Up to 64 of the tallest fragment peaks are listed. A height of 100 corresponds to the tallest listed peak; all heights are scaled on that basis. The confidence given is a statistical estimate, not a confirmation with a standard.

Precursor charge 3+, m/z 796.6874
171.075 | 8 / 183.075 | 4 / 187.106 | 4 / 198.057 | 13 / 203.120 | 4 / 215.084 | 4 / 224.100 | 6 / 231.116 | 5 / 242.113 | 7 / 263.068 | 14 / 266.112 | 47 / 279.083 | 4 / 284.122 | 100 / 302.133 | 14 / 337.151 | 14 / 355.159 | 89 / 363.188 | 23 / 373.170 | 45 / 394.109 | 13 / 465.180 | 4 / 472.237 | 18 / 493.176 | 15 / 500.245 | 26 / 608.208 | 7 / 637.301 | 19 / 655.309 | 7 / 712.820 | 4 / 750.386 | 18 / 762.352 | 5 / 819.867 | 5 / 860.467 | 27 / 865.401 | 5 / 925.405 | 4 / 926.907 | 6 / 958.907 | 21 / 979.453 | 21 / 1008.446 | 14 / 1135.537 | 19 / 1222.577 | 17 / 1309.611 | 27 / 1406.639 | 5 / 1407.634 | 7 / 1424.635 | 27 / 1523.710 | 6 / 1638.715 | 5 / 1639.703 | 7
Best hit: [Acetyl]-ASTAVMM[Oxidation]DVDSSGVNDLHHSEK (favoured); alternatively [Acetyl]-ASTAVM[Oxidation]MDVDSSGVNDLHHSEK (outside chance)
Ion assignments, assuming the first:
  183.075 b2-H2O
  203.120 int(VM-CO)
  231.116 int(VM)
  242.113 y4-NH3 2+
  263.068 int(M[Oxidation]D)
  279.083 int(MM[Oxidation])
  284.122 b3-H2O
  302.133 b3
  355.159 b4-H2O
  363.188 y3
  373.170 b4
  394.109 int(MM[Oxidation]D)
  472.237 b5
  493.176 int(VMM[Oxidation]D)
  500.245 y4
  637.301 y5
  655.309 y12 2+
  712.820 y13 2+
  750.386 y6
  762.352 y14 2+
  819.867 y15 2+
  865.401 y7
  926.907 y17-CH4SO 2+
  958.907 y17 2+
  979.453 y8
  1008.446 y18 2+
  1135.537 y10
  1222.577 y11
  1309.611 y12
  1406.639 y13-H2O
  1407.634 y13-H2O isotope
  1424.635 y13
  1523.710 y14
  1638.715 y15

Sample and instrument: Sample species: Saccharomyces cerevisiae. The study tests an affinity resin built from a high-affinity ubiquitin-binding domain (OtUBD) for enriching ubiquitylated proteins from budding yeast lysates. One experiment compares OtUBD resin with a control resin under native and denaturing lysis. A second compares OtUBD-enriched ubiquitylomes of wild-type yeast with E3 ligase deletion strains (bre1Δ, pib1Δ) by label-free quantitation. Sample conditions: material: whole cell lysate, affinity pulldown eluate; medium: YPD; time: mid-exponential phase. Digestion of the proteins employed trypsin. Instrument: Q Exactive.